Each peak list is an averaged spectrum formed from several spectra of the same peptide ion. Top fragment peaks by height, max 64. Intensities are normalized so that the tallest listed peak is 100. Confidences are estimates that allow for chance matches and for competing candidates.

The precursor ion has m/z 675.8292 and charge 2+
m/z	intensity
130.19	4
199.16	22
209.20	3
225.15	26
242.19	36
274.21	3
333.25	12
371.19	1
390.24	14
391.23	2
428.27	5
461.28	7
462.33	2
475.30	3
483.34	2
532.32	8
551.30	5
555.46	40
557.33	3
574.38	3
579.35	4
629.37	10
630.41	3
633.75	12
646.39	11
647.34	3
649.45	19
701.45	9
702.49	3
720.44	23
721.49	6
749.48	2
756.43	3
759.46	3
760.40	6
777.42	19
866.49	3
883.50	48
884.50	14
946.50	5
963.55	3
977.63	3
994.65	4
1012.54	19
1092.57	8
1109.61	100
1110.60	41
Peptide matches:
1) LQPEYAANMWK (99%)
Modified residues: none
Elemental formula: C62H91N15O17S
Theoretical neutral mass: 1349.6438 Da
Cleavages seen: 6 of 10
Order not fixed by the main ion series: L1-Q2, A7-M9, W10-K11
Ions assigned: 333.25 is y2, 649.45 is y5, 720.44 is y6, 883.50 is y7, 1012.54 is y8, 1109.61 is y9, 555.46 is y9^2, 242.19 is b2, 130.19 is y1-NH3, 866.49 is y7-NH3, 994.65 is y8-H2O, 1092.57 is y9-NH3, 225.15 is b2-NH3, 756.43 is b7-NH3, 721.49 is y6 iso1, 884.50 is y7 iso1, 1110.60 is y9 iso1

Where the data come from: Material from Zea mays was analysed. Fragmentation method: HCD. Fragments were measured at unit resolution, so match them within 0.5 m/z.